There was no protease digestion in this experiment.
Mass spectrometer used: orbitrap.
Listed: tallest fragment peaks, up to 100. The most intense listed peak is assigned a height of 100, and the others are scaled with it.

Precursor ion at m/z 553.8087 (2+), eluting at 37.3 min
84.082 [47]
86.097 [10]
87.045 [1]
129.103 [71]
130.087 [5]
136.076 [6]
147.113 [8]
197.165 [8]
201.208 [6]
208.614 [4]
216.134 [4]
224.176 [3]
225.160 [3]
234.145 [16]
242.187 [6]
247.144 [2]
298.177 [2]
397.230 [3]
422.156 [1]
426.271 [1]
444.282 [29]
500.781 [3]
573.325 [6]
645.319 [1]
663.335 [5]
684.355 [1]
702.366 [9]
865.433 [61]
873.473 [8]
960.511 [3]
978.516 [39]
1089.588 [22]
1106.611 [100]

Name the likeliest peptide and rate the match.
KLYEEPLSK 99%

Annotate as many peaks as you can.
- 84.08: Imm-K-17
- 86.10: Imm-L/I
- 129.10: y1-18
- 130.09: y1-17
- 136.08: Imm-Y
- 147.11: y1
- 216.13: y2-18
- 224.18: b2-18
- 225.16: b2-17
- 234.15: y2
- 242.19: b2
- 298.18: int. PLS
- 422.16: int. YEE
- 426.27: y4-18
- 444.28: y4
- 573.33: y5
- 645.32: b5-18
- 663.34: b5
- 684.36: y6-18
- 702.37: y6
- 865.43: y7
- 873.47: b7
- 960.51: b8
- 978.52: y8
- 1106.61: precursor

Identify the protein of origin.
Serine/threonine-protein kinase ATR (ATR, Q13535), residues 289 to 297.

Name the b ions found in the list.
b2, b5, b7 and b8.

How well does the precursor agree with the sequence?
Calculated m/z: 553.8082; error: +0.8 ppm.

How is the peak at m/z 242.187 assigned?
At m/z 242.187 the ion is b2, which denotes the first 2 residues (KL), charge 1+.